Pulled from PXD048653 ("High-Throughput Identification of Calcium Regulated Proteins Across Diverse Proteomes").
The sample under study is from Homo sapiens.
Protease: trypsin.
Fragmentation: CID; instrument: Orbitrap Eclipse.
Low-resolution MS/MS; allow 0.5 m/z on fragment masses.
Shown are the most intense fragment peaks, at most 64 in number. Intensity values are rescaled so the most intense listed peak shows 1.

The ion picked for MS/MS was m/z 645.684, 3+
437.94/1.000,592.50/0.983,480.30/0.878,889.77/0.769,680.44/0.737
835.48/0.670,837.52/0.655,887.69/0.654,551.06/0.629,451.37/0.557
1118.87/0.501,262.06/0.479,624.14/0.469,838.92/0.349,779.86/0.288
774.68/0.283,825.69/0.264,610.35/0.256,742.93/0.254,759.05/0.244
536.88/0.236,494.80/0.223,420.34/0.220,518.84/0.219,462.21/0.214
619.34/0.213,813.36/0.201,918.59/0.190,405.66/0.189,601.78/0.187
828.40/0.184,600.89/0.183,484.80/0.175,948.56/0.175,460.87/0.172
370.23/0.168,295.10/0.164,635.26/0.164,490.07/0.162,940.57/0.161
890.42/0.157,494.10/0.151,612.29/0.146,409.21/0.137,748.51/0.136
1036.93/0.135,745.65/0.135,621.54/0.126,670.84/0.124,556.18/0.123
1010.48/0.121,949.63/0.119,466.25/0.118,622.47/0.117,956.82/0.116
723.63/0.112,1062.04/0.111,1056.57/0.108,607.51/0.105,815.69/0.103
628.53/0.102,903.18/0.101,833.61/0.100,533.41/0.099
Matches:
  (tmtpro)-DLM(ox)HGLITLMLDSR - 99%
Formula: C77[13C]7H144N20[15N]2O25S2; Theoretical neutral mass: 1934.0290 Da; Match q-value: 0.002; Protein match: Cytoskeleton-associated protein 5 (CKAP5, Q14008); Protein positions: 1641-1654; Precursor neutral mass: 1934.030 Da; Residues whose order the peaks leave open: T8-M10, L11-D12, S13-R14
Fragment matches: 262.06 is y2+; 835.48 is y7+; 948.56 is y8+; 1118.87 is y10+; 628.53 is y11++; 420.34 is b1+; 533.41 is b2+; 680.44 is b3+; 437.94 is b5++; 551.06 is b7++; 723.63 is b10++; 837.52 is b12++; 592.50 is b8-H2O++; 949.63 is y8+ isotope